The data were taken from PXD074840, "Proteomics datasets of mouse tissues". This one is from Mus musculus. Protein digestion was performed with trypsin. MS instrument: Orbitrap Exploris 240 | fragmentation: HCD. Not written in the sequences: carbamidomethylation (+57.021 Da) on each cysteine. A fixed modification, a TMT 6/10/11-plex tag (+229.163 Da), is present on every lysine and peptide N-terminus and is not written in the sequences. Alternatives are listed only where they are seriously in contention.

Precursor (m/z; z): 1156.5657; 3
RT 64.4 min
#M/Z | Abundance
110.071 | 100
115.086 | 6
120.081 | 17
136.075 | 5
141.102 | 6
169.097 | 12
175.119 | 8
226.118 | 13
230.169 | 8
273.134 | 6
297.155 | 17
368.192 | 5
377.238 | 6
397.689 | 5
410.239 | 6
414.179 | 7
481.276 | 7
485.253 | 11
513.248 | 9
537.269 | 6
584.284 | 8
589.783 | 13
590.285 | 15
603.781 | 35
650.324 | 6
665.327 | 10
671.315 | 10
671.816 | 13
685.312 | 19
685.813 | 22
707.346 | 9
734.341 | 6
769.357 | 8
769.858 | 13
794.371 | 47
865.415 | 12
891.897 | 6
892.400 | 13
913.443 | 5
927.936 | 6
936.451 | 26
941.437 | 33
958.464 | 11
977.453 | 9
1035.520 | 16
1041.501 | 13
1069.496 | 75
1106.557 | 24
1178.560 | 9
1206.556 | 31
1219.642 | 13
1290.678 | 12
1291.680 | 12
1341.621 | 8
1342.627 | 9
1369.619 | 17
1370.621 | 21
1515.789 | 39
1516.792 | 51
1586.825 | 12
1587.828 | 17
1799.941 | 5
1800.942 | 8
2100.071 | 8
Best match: FCQEFQHYPAMGGVAPQALAVAASGPGSSFR
Confidence: high, 99%
Alternative assignments: none found
Modifications: only the fixed ones | Molecular formula: C152[13C]4H232N41[15N]O44S2 | Monoisotopic mass: 3466.6754 Da | Matched intensity: 87% | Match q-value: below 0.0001 | Neutral mass: 3466.675 Da | Stretches of unproven order: P9-A10, P16-Q17, P26-F30
Ions assigned:
m/z 110.07: H immonium
m/z 120.08: F immonium
m/z 136.08: Y immonium
m/z 141.10: internal-PA-CO
m/z 169.10: internal-PA
m/z 175.12: y1+
m/z 226.12: internal-PQ
m/z 230.17: tag ion
m/z 297.16: internal-APQ
m/z 368.19: internal-APQA
m/z 377.24: b1+
m/z 397.69: y8++
m/z 410.24: internal-PQAL
m/z 414.18: internal-PAMGG
m/z 481.28: internal-PQALA
m/z 513.25: internal-PAMGGV
m/z 537.27: b2+
m/z 603.78: b7++
m/z 650.32: y6+
m/z 665.33: b3+
m/z 685.31: b8++
m/z 685.81: b8++ M+1
m/z 707.35: y7+
m/z 769.36: b10++
m/z 769.86: b10++ M+1
m/z 794.37: b4+
m/z 865.42: y9+
m/z 891.90: b13++
m/z 913.44: a5+
m/z 936.45: y10+
m/z 941.44: b5+
m/z 1035.52: y11+
m/z 1041.50: a6+
m/z 1069.50: b6+
m/z 1106.56: y12+
m/z 1178.56: a7+
m/z 1206.56: b7+
m/z 1219.64: y13+
m/z 1290.68: y14+
m/z 1291.68: y14+ M+1
m/z 1341.62: a8+
m/z 1342.63: a8+ M+1
m/z 1369.62: b8+
m/z 1370.62: b8+ M+1
m/z 1515.79: y16+
m/z 1516.79: y16+ M+1
m/z 1586.83: y17+
m/z 1587.83: y17+ M+1
m/z 1799.94: y20+
m/z 1800.94: y20+ M+1